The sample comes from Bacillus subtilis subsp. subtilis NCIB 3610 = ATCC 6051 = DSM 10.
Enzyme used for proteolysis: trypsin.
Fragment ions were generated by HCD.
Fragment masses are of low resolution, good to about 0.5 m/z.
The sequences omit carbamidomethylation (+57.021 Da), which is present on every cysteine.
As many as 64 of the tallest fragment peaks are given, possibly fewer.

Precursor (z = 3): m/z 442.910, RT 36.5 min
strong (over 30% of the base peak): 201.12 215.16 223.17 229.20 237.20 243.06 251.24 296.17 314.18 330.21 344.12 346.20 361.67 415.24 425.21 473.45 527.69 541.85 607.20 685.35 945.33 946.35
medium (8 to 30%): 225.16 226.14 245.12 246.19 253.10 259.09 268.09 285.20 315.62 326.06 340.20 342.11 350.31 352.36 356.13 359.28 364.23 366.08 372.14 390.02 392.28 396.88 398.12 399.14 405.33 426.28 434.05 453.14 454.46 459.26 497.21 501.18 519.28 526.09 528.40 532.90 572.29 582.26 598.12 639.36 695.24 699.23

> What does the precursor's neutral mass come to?
First m/z − 1.00728, then × 3: 1325.708 Da.

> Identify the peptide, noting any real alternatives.
HLLHESIDHIL, probability 0.99

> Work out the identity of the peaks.
y2 = 245.12 | y4 = 497.21 | b3 = 364.23 | b4 = 501.18 | b5 2+ = 315.62 | b6 2+ = 359.28 | b8 = 945.33 | b8 2+ = 473.45 | b9 2+ = 541.85 | b9 3+ = 361.67 | b3-H2O = 346.20 | b6-H2O 2+ = 350.31 | b9-H2O 2+ = 532.90 | a2 = 223.17 | b2 or b4 2+ = 251.24 | b8 iso1 = 946.35